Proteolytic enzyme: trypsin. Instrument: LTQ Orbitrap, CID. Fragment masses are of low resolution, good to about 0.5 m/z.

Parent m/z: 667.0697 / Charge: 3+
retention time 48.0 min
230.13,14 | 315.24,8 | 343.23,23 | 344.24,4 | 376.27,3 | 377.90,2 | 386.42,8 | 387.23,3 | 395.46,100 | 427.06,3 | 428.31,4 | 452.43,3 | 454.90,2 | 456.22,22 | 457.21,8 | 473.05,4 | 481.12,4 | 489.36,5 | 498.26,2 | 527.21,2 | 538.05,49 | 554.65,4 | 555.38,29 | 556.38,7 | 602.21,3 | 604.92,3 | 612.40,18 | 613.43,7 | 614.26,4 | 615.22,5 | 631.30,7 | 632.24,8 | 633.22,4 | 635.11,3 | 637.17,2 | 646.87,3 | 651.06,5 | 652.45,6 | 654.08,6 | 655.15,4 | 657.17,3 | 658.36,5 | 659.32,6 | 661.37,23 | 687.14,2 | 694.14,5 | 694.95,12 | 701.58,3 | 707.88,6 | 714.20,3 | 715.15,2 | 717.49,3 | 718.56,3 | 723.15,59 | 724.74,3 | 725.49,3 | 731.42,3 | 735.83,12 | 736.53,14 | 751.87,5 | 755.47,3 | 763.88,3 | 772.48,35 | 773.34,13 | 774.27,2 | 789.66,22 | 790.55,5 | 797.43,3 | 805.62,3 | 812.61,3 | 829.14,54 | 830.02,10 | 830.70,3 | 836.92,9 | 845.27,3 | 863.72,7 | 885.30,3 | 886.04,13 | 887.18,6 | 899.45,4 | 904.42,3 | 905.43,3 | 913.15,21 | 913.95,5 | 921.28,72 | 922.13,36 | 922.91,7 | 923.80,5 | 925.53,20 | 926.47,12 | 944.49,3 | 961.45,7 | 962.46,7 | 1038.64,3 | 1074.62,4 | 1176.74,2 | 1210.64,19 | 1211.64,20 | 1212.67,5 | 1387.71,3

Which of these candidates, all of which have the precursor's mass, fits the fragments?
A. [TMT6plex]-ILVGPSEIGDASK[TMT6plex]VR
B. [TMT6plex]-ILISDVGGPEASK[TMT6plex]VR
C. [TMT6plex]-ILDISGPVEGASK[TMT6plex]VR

Best fit: A

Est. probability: 99%
Ion assignments:
718.56: y4
789.66: y5
395.46: y5++
961.45: y7
1074.62: y8
538.05: y8++
1387.71: y11
723.15: y12++
772.48: y13++
829.14: y14++
343.23: b1
456.22: b2
555.38: b3
612.40: b4
925.53: b7
1038.64: b8
1210.64: b10
913.15: b14++
632.24: b11-H2O++
315.24: a1
428.31: a2
661.37: parent-H2O+++
457.21: b2 13C
556.38: b3 13C
790.55: y5 13C
926.47: b7 13C